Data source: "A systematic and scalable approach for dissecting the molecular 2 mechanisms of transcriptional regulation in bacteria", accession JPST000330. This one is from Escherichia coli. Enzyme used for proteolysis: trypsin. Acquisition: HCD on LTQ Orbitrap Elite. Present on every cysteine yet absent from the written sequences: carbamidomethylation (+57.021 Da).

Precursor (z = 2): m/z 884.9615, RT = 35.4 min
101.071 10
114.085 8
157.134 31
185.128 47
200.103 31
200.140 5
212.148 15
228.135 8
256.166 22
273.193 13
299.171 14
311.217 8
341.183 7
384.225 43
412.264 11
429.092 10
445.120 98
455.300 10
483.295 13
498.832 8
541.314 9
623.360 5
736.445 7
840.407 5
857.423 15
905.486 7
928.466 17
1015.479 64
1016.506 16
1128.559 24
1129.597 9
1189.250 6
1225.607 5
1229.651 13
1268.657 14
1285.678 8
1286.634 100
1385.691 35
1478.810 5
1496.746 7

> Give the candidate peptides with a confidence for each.
AIAQVGTISANSDETVGK(+8) - 0.99

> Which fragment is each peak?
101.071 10 immonium Q
114.085 8 n/a
157.134 31 a_2
185.128 47 b_2
200.103 31 int. AQ
200.140 5 int. QV-28
212.148 15 y_2
228.135 8 int. QV
256.166 22 b_3
273.193 13 n/a
299.171 14 int. AQV
311.217 8 y_3
341.183 7 n/a
384.225 43 b_4
412.264 11 y_4
429.092 10 n/a
445.120 98 n/a
455.300 10 a_5
483.295 13 b_5
498.832 8 n/a
541.314 9 y_5
623.360 5 n/a
736.445 7 b_8-18
840.407 5 n/a
857.423 15 n/a
905.486 7 n/a
928.466 17 n/a
1015.479 64 y_10
1016.506 16 n/a
1128.559 24 y_11
1129.597 9 n/a
1189.250 6 n/a
1225.607 5 n/a
1229.651 13 n/a
1268.657 14 n/a
1285.678 8 n/a
1286.634 100 y_13
1385.691 35 y_14
1478.810 5 n/a
1496.746 7 y_15-17

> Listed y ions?
y2, y3, y4, y5, y10, y11, y13 and y14.

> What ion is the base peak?
m/z: 1286.634 | Ion: y_13 | Description: the last 13 residues (GTISANSDETVGK), charge 1+

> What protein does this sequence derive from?
Chaperonin GroEL (groEL, P0A6F7), residues 143 to 160.

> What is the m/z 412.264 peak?
m/z 412.264 corresponds to y_4, i.e. the last 4 residues (TVGK), charge 1+.